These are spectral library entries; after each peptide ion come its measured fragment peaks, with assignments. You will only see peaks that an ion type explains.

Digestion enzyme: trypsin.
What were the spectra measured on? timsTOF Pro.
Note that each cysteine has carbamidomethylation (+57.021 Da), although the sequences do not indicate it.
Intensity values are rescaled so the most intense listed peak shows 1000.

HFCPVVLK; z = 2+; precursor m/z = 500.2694
    740.351/724 [b(6)]
    715.406/182 [y(6)]
    641.279/1000 [b(5)]
    613.284/842 [a(5)]
    555.383/148 [y(5)]
    542.216/322 [b(4)]
    445.161/692 [b(3)]
    427.156/902 [b(3)-H2O]
    359.266/114 [y(3)]
    285.132/130 [b(2)]
    260.194/222 [y(2)]
    257.136/462 [a(2)]
ID confidence: 98%

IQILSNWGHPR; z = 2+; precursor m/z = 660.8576
    1079.561/1000 [y(9)]
    966.486/883 [y(8)]
    853.398/731 [y(7)]
    835.380/210 [y(7)-H2O]
    766.369/475 [y(6)]
    652.313/211 [y(5)]
    595.307/203 [y(10)-H2O 2+]
    531.775/210 [y(9)-NH3 2+]
    466.248/184 [y(4)]
    272.165/259 [y(2)]
    242.146/431 [b(2)]
ID confidence: 99%